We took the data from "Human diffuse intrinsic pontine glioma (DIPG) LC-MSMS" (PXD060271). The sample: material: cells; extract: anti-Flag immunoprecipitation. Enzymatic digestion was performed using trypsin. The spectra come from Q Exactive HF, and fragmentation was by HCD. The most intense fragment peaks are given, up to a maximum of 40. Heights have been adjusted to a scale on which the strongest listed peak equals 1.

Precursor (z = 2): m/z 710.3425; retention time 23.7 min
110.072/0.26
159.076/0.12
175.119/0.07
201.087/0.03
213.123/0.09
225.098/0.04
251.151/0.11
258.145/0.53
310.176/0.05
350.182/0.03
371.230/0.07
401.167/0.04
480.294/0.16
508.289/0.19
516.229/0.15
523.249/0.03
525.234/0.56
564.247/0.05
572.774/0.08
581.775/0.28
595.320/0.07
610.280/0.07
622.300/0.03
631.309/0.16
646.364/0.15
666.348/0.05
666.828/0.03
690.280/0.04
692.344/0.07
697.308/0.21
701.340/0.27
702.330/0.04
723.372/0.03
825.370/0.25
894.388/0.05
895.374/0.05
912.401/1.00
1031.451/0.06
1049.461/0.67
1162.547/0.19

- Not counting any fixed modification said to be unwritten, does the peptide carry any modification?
  No.

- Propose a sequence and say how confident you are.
  SAVLHSQSSSSSSR [99%]

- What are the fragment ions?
  y9: 912.401
y10: 1049.461
y10²⁺: 525.234
b3: 258.145
y11²⁺: 581.775
precursor-H2O²⁺: 701.340
H immonium: 110.072
y8: 825.370
y7: 697.308
b5: 508.289
y11: 1162.547
y12²⁺: 631.309
a5: 480.294
y10-H2O²⁺: 516.229
b2: 159.076
internal LH: 251.151
y11-H2O²⁺: 572.774
b6: 595.320
b4: 371.230
y6: 610.280
y1: 175.119
y10-H2O: 1031.451
y9-H2O: 894.388
y9-NH3: 895.374
internal HS: 225.098
y13²⁺: 666.828
b7: 723.372
y12-H2O²⁺: 622.300
y5: 523.249